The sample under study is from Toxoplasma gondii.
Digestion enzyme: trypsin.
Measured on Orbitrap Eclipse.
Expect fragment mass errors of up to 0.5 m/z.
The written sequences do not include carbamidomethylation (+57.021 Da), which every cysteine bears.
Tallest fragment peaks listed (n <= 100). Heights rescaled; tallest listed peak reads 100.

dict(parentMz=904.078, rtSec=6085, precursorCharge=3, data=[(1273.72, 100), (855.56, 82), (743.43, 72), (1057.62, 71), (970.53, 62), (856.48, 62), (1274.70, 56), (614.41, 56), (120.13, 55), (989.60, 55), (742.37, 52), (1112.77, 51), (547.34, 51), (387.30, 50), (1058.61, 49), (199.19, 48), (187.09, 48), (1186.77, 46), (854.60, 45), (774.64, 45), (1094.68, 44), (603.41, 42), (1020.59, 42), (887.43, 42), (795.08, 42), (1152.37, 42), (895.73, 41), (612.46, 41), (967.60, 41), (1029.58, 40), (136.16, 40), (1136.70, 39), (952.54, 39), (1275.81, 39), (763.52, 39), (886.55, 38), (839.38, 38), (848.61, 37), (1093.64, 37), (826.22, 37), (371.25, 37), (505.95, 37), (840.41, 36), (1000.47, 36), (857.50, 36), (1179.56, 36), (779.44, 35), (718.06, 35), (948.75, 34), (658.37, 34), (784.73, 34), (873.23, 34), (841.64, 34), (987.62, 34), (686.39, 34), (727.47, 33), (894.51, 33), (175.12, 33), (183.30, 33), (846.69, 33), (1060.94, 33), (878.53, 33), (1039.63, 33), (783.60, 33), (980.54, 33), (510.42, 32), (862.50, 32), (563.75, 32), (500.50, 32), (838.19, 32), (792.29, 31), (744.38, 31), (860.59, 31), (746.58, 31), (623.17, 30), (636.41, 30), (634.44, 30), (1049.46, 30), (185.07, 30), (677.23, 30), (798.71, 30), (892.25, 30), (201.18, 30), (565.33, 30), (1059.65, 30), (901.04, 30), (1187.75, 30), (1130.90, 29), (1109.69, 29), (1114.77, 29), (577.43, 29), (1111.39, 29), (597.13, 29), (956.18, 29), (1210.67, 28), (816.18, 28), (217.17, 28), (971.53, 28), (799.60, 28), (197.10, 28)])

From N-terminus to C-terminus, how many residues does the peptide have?
23 residues long.

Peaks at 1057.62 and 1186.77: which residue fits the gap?
Gap: 129.15 | Match: glutamate (E) | Residue mass: 129.04

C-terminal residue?
That is arginine (R).

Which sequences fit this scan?
LLCLTGDTDYADVSESDLQEYFR, probability 0.99

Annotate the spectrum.
120.13 (immonium F) | 136.16 (immonium Y) | 175.12 (y1) | 199.19 (a2) | 387.30 (b3) | 612.46 (b11^2) | 614.41 (y4) | 658.37 (b6) | 742.37 (y5) | 855.56 (y6) | 970.53 (y7) | 989.60 (b9) | 1057.62 (y8) | 1058.61 (y8 iso1) | 1186.77 (y9) | 1187.75 (y9 iso1) | 1273.72 (y10) | 1274.70 (y10 iso1)

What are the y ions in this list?
y1, y4, y5, y6, y7, y8, y9 and y10.

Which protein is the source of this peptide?
Transmembrane protein (TGME49_311230, A0A125YPQ0), residues 3699 to 3721.

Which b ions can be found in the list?
b3, b6, b9 and b11.

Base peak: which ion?
Ion y10 is the peak at m/z 1273.72: the last 10 residues (SESDLQEYFR), charge 1+.